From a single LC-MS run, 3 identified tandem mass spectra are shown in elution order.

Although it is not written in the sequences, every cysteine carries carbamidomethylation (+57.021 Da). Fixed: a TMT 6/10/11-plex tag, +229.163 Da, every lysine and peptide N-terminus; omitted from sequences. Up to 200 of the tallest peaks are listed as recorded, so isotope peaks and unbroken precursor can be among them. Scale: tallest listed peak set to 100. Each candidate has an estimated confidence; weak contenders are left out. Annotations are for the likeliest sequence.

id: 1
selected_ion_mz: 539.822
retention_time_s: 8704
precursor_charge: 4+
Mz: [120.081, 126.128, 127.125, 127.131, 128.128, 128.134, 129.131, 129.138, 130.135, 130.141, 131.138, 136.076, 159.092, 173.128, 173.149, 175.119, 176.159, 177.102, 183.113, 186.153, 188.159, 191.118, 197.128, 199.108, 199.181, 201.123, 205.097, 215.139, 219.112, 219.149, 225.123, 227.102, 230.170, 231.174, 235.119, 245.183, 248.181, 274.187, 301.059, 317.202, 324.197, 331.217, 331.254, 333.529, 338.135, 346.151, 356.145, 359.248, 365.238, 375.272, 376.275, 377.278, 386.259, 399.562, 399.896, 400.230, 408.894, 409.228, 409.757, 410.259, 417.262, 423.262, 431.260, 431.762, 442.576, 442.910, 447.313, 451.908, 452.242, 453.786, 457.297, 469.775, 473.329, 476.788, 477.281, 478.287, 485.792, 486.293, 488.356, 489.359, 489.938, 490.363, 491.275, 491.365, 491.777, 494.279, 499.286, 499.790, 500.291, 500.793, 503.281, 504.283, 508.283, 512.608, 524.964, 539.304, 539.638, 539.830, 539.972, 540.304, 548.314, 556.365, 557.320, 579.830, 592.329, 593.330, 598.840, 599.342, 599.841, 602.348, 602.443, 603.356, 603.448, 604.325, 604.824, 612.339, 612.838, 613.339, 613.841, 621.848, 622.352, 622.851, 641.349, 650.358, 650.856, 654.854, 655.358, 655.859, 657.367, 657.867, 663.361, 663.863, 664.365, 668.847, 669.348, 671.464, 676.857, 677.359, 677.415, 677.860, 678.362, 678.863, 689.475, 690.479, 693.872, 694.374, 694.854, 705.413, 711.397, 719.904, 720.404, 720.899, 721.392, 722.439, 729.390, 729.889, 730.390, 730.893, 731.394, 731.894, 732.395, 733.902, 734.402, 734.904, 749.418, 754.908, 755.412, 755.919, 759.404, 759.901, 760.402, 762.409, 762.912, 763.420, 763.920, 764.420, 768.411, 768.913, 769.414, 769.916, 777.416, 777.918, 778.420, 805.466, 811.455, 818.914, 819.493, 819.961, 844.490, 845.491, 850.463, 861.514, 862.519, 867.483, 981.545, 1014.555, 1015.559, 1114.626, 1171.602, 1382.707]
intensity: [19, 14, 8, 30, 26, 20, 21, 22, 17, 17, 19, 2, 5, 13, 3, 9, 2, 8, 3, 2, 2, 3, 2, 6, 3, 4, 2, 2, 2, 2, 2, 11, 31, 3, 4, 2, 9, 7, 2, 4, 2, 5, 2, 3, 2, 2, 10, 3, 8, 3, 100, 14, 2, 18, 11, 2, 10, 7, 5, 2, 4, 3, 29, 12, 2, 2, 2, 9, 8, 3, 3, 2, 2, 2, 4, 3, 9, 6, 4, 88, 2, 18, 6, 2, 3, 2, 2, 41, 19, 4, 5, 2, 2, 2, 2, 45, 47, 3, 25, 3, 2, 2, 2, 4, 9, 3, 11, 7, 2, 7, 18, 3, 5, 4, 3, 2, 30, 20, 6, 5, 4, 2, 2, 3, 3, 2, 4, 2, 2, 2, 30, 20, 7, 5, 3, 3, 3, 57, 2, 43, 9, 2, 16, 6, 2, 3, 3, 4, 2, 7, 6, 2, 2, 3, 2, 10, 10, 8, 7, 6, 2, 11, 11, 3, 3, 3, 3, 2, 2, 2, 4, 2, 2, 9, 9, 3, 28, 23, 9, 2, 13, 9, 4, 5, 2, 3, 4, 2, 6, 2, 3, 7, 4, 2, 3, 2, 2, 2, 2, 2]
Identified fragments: y(1) = 376.275, y(2) = 489.359, y(2) 2+ = 245.183, y(3) = 602.443, y(4) = 689.475, b(1) = 331.217, b(3) = 592.329, b(4) = 705.413, b(5) = 861.514, b(5) 2+ = 431.260, b(6) 2+ = 499.790, b(6) 3+ = 333.529, b(7) 2+ = 548.314, b(8) 2+ = 612.838, b(8) 3+ = 408.894, b(9) 2+ = 677.359, b(9) 3+ = 451.908, b(10) 2+ = 733.902, b(11) 2+ = 777.416, y(1)-NH3 = 359.248, y(4)-H2O = 671.464, y(6)-H2O 2+ = 457.297, b(5)-NH3 = 844.490, b(6)-NH3 = 981.545, b(6)-NH3 2+ = 491.275, b(8)-NH3 2+ = 604.325, b(9)-NH3 2+ = 668.847, b(11)-H2O 2+ = 768.411, a(4) = 677.415, internal LS-CO = 173.128, internal LS-H2O = 183.113, internal PE-CO = 199.108, internal LS = 201.123, internal PE = 227.102, internal HP = 235.119, internal PEE-H2O = 338.135, internal PEE = 356.145, internal PEELSL = 669.348, imm. F = 120.081, tag ion = 230.170, tag reporter = 126.128, tag reporter = 127.125, tag reporter = 127.131, tag reporter = 128.128, tag reporter = 128.134, tag reporter = 129.131, tag reporter = 129.138, tag reporter = 130.135, tag reporter = 130.141, tag reporter = 131.138, tag ion 13C = 231.174, y(1) 13C = 377.278, b(8) 3+ 13C = 409.228, b(5) 2+ 13C = 431.762, b(9) 3+ 13C = 452.242, y(2) 13C = 490.363, y(2) 13C2 = 491.365, b(6)-NH3 2+ 13C = 491.777, b(6) 2+ 13C = 500.291, b(6) 2+ 13C2 = 500.793, b(3) 13C = 593.330, y(3) 13C = 603.448, b(8)-NH3 2+ 13C = 604.824, b(8) 2+ 13C = 613.339, b(8) 2+ 13C2 = 613.841, b(9) 2+ 13C = 677.860, b(9) 2+ 13C2 = 678.362, b(9) 2+ 13C3 = 678.863, y(4) 13C = 690.479, b(10) 2+ 13C = 734.402, b(10) 2+ 13C2 = 734.904, b(11)-H2O 2+ 13C = 768.913, b(11)-H2O 2+ 13C2 = 769.414, b(11)-H2O 2+ 13C3 = 769.916, b(11) 2+ 13C = 777.918, b(11) 2+ 13C2 = 778.420, b(5)-NH3 13C = 845.491, b(5) 13C = 862.519
Best match: TFNIRHPEELSLLK via the M+1 peak
Conf.: 99%
Modified residues: only the fixed ones; Intensity explained: 64%; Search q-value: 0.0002

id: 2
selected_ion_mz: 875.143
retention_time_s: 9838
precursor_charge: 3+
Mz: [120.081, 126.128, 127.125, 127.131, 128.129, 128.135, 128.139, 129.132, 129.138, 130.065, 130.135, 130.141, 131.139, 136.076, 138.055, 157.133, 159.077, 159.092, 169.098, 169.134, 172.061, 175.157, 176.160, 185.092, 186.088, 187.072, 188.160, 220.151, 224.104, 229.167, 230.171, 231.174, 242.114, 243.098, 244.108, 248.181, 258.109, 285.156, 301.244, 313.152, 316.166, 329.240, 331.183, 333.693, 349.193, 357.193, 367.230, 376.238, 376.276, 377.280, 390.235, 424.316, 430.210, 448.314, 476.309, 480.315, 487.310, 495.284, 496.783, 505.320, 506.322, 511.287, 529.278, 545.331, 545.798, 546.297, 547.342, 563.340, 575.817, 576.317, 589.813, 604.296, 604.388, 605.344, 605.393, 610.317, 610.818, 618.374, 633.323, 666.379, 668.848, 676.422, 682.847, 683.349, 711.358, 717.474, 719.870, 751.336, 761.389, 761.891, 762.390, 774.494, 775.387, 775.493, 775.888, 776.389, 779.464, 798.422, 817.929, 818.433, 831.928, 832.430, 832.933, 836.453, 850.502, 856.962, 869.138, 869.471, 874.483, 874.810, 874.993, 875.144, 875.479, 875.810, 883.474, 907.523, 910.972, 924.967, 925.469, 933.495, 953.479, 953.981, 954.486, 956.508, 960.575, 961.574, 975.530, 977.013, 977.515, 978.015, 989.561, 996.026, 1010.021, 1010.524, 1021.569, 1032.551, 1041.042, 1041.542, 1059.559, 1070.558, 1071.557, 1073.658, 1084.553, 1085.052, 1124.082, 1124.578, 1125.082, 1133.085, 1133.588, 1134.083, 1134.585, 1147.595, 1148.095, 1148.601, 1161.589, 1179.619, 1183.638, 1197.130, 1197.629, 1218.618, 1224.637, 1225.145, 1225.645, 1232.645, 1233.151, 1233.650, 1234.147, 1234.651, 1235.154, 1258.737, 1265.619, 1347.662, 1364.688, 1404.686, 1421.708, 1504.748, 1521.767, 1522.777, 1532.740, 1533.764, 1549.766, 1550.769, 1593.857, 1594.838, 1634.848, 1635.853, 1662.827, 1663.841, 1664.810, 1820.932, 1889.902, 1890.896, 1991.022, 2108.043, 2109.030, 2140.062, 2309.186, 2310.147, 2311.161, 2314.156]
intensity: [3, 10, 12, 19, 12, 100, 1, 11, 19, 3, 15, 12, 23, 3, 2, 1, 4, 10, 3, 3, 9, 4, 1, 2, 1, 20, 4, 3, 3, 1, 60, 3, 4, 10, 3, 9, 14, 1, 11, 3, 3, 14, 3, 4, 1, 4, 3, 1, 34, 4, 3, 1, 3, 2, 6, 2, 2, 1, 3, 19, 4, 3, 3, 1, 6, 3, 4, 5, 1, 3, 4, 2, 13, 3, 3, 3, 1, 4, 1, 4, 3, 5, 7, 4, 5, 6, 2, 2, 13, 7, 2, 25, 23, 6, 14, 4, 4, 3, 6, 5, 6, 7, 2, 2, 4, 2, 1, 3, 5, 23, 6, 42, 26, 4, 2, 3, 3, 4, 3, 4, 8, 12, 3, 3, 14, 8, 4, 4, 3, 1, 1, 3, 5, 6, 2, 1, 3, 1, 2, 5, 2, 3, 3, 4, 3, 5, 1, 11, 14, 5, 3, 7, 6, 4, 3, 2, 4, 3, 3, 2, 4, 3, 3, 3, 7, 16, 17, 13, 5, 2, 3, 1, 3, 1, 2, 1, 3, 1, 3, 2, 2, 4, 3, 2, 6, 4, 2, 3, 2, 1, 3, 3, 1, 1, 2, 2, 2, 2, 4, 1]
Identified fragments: y(1) = 376.276, y(2) = 505.320, y(3) = 604.388, y(4) = 717.474, y(5) = 774.494, y(6) = 960.575, y(7) = 1073.658, y(9) = 1258.737, y(18) 2+ = 1147.595, b(1) = 329.240, b(2) = 476.309, b(3) = 563.340, b(4) = 676.422, b(5) = 836.453, b(6) 2+ = 496.783, b(8) 2+ = 589.813, b(10) = 1364.688, b(10) 2+ = 682.847, b(11) = 1421.708, b(11) 2+ = 711.358, b(12) = 1549.766, b(12) 2+ = 775.387, b(13) 2+ = 831.928, b(14) 2+ = 924.967, b(15) 2+ = 953.479, b(16) 2+ = 1010.021, b(17) 2+ = 1059.559, b(18) 2+ = 1124.082, y(2)-H2O = 487.310, b(3)-H2O = 545.331, b(6)-NH3 = 975.530, b(7)-NH3 = 1032.551, b(8)-NH3 = 1161.589, b(9)-NH3 = 1218.618, b(10)-NH3 = 1347.662, b(11)-NH3 = 1404.686, b(12)-NH3 = 1532.740, a(1) = 301.244, a(2) = 448.314, a(12) = 1521.767, precursor-NH3 3+ = 869.138, precursor 3+ = 874.810, internal GE-CO = 159.077, internal GQ = 186.088, internal GE = 187.072, internal WG = 244.108, internal IWG = 357.193, imm. F = 120.081, imm. W = 159.092, tag ion = 230.171, tag reporter = 126.128, tag reporter = 127.125, tag reporter = 127.131, tag reporter = 128.129, tag reporter = 128.135, tag reporter = 128.139, tag reporter = 129.132, tag reporter = 129.138, tag reporter = 130.135, tag reporter = 130.141, tag reporter = 131.139, tag ion 13C = 231.174, y(1) 13C = 377.280, y(2) 13C = 506.322, y(3) 13C = 605.393, b(10) 2+ 13C = 683.349, y(5) 13C = 775.493, b(12) 2+ 13C = 775.888, b(12) 2+ 13C2 = 776.389, b(13) 2+ 13C = 832.430, b(13) 2+ 13C2 = 832.933, precursor-NH3 3+ 13C = 869.471, precursor 3+ 13C = 875.144, precursor 3+ 13C2 = 875.479, precursor 3+ 13C3 = 875.810, b(14) 2+ 13C = 925.469, b(15) 2+ 13C = 953.981, b(15) 2+ 13C2 = 954.486, y(6) 13C = 961.574, b(16) 2+ 13C = 1010.524, b(18) 2+ 13C = 1124.578, b(18) 2+ 13C2 = 1125.082, y(18) 2+ 13C = 1148.095, y(18) 2+ 13C2 = 1148.601, a(12) 13C = 1522.777, b(12) 13C = 1550.769
Best match: VFSICRGEGEGQIWGLVEK via the M+1 peak
Conf.: 99%
Modified residues: only the fixed ones; Intensity explained: 65%; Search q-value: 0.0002

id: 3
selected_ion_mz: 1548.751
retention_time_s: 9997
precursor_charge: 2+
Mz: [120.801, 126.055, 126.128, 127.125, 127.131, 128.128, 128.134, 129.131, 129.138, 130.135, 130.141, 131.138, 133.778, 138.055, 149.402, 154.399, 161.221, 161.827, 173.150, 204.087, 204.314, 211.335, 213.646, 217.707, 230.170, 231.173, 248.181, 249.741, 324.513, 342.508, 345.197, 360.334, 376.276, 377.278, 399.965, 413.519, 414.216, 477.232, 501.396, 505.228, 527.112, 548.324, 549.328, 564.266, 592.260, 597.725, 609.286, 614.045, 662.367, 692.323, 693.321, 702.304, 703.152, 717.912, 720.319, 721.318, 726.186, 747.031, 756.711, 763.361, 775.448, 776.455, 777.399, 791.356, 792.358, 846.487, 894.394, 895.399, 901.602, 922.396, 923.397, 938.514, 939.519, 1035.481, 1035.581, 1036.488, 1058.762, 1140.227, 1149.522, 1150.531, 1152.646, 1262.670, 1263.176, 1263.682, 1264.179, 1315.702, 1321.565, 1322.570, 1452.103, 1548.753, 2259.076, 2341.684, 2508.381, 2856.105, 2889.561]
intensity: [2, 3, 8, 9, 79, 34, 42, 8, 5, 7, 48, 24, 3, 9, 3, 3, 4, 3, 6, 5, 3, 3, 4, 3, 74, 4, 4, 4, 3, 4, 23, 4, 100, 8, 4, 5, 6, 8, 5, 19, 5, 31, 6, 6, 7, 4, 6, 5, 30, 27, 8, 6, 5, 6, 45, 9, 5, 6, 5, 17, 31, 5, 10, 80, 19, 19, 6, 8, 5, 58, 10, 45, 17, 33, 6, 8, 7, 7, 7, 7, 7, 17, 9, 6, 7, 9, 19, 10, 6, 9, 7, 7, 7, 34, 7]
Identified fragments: y(1) = 376.276, y(3) = 548.324, y(4) = 662.367, y(5) = 775.448, y(6) = 938.514, y(8) = 1152.646, y(9) = 1315.702, b(1) = 345.197, b(2) = 505.228, b(3) = 592.260, b(4) = 720.319, b(5) = 791.356, b(6) = 922.396, b(7) = 1035.481, b(8) = 1149.522, b(10) = 1321.565, b(4)-H2O = 702.304, a(2) = 477.232, a(3) = 564.266, a(4) = 692.323, a(5) = 763.361, tag ion = 230.170, tag reporter = 126.128, tag reporter = 127.125, tag reporter = 127.131, tag reporter = 128.128, tag reporter = 128.134, tag reporter = 129.131, tag reporter = 129.138, tag reporter = 130.135, tag reporter = 130.141, tag reporter = 131.138, tag ion 13C = 231.173, y(1) 13C = 377.278, y(3) 13C = 549.328, a(4) 13C = 693.321, b(4) 13C = 721.318, y(5) 13C = 776.455, b(5) 13C = 792.358, b(6) 13C = 923.397, y(6) 13C = 939.519, b(7) 13C = 1036.488, b(8) 13C = 1150.531, b(10) 13C = 1322.570
Best match: DCSQAMLNGDTTSGLYTIYLNGDK via the M+1 peak
Conf.: 99%
Modified residues: only the fixed ones; Intensity explained: 76%; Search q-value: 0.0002

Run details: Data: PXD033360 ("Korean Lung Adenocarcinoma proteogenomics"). Sample from Homo sapiens. Sample details: material: lung tissue; clinical group: never-smoker lung adenocarcinoma without EGFR or ALK alteration; extract: tryptic peptides, high-pH reversed-phase fraction, global proteome; fraction: 14. Digest: trypsin. MS instrument: Q Exactive | fragmentation: HCD.